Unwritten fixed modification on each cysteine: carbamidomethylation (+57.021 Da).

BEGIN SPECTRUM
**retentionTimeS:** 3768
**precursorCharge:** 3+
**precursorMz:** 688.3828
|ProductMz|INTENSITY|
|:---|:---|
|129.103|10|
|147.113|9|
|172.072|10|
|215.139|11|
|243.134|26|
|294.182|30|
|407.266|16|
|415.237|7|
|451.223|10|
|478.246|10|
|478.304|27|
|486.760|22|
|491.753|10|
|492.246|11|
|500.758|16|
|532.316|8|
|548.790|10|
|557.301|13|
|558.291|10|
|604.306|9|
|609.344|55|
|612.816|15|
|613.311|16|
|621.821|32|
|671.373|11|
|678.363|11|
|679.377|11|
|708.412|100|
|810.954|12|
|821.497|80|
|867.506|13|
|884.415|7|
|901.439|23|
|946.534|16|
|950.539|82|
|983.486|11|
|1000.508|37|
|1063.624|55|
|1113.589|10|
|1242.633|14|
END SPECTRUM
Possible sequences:
1. GNGTISKNEVLEIVMAIFK | 90%
Modifications: none
Elemental formula: C92H155N23O28S
Theoretical neutral mass: 2062.1133 Da
Mass error: +6.4 ppm
Matched intensity: 92%
Neutral mass: 2062.127 Da
Annotated peaks:
y1	147.113
y2	294.182
y3	407.266
y4	478.304
y5	609.344
y6	708.412
y7	821.497
y8	950.539
y9	1063.624
y9^2	532.316
y14^2	810.954
y15^2	867.506
y17^2	946.534
b2	172.072
b9	901.439
b9^2	451.223
b10	1000.508
b10^2	500.758
b11	1113.589
b11^2	557.301
b12	1242.633
b12^2	621.821
b13^2	678.363
y1-H2O	129.103
b9-NH3	884.415
b10-NH3	983.486
b10-H2O^2	491.753
b10-NH3^2	492.246
b11-NH3^2	548.790
b12-H2O^2	612.816
b12-NH3^2	613.311
int TI	215.139
int LE	243.134
int IVMA	415.237

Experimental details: The specimen is from Homo sapiens. How were the ions fragmented? By HCD.